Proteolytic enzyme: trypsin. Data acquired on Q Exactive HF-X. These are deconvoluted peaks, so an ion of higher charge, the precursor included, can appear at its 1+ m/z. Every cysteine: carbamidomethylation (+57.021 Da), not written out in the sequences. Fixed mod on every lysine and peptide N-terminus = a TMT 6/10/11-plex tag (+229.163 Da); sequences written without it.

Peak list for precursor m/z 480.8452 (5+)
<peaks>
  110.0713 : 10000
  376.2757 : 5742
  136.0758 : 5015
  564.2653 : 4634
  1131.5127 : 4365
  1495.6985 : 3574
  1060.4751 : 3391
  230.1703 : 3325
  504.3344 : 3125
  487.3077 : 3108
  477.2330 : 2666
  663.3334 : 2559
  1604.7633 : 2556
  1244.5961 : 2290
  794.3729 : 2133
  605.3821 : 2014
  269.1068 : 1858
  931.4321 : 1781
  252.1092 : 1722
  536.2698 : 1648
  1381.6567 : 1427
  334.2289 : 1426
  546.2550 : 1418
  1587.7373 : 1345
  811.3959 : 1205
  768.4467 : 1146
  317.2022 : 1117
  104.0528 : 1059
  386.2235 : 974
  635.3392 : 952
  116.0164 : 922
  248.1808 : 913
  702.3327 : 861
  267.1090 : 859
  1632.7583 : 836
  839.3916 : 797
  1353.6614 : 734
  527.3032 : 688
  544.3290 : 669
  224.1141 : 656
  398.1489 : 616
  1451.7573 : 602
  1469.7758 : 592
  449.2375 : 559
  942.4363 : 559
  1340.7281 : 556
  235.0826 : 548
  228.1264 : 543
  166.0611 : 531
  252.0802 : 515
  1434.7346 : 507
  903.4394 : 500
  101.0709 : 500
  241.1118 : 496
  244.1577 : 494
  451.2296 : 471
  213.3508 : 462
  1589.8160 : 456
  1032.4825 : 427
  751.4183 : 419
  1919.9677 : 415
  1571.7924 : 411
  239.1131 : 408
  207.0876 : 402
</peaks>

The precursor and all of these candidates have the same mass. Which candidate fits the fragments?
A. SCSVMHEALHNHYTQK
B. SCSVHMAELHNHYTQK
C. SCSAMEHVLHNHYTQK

Candidate A.

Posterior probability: 0.99
Peak assignments: imm Q (101.0709); imm M (104.0528); imm H (110.0713); imm Y (136.0758); internal HN-CO (224.1141); cleaved tag (230.1703); internal HE-CO (239.1131); internal MH-CO (241.1118); y2-NH3++ (244.1577); internal HN (252.1092); internal HE (267.1090); internal MH (269.1068); b1 (317.2022); y1 (376.2757); internal MHE (398.1489); a2 (449.2375); internal HEAL (451.2296); b2 (477.2330); y2-NH3 (487.3077); y2 (504.3344); a3 (536.2698); b3-H2O (546.2550); b3 (564.2653); y3 (605.3821); a4 (635.3392); b4 (663.3334); y4-NH3 (751.4183); y4 (768.4467); b5 (794.3729); a6 (903.4394); b6 (931.4321); a7 (1032.4825); b7 (1060.4751); b8 (1131.5127); b9 (1244.5961); y9 (1340.7281); a10 (1353.6614); b10 (1381.6567); y10-H2O (1451.7573); y10 (1469.7758); b11 (1495.6985); y11-NH3 (1589.8160); a12 (1604.7633); b12 (1632.7583)